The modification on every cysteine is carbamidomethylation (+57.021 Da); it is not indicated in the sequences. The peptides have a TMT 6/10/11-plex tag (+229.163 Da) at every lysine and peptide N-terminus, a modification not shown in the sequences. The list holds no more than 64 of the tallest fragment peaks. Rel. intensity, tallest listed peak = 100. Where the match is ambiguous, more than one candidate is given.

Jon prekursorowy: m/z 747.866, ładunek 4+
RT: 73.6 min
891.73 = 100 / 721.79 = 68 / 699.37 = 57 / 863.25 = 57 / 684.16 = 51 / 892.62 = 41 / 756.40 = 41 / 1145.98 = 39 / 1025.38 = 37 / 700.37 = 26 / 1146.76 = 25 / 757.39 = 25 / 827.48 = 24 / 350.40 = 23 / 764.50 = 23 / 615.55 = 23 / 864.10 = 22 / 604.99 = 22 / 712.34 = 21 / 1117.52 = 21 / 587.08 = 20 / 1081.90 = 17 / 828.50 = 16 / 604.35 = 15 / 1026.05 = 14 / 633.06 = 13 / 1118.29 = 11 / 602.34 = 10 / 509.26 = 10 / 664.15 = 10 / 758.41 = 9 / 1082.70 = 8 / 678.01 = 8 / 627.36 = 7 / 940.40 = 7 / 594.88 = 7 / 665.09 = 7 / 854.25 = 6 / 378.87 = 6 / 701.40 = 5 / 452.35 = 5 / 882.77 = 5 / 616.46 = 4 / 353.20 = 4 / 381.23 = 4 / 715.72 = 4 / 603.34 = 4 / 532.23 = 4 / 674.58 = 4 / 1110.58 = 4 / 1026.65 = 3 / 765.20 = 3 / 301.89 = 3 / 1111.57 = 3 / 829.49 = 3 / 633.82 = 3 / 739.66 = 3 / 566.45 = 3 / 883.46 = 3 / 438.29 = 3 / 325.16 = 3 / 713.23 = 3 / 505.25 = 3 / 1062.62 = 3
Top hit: QGPSGSSGERGPP(ox)GPMGPP(ox)GLAGPPGESGR
Assignment confidence: 0.15
Not ruled out: QGPSGSSGERGPPGPM(ox)GPP(ox)GLAGPPGESGR, probability 0.10; QGP(ox)SGSSGERGPPGPMGPP(ox)GLAGPPGESGR, probability 0.05
The fragments leave the site open.
Observed mass: 2987.435 Da
Ions assigned, assuming the first:
mz,ion
891.73,b(17)^2+
699.37,y(7)
863.25,b(16)^2+
756.40,y(8)
1145.98,b(23)^2+
1025.38,b(20)^2+
700.37,y(7) isotope
757.39,y(8) isotope
827.48,y(9)
350.40,y(7)^2+
615.55,b(11)^2+
1117.52,b(22)^2+
587.08,b(10)^2+
1081.90,b(21)^2+
828.50,y(9) isotope
604.35,y(13)^2+
633.06,y(14)^2+
602.34,y(6)
664.15,b(12)^2+
378.87,y(8)^2+
603.34,y(6) isotope
1110.58,y(12)
1111.57,y(12) isotope
505.25,y(5)

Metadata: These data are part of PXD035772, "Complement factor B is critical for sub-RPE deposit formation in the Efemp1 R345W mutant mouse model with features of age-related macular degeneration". In terms of species, the sample is from Mus musculus. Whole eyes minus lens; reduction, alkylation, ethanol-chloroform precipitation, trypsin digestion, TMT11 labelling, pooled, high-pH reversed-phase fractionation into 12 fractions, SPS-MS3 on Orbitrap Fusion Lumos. The proteins underwent trypsin digestion. Instrument: Orbitrap Fusion Lumos; fragmentation: CID. Fragment masses are of low resolution, good to about 0.5 m/z.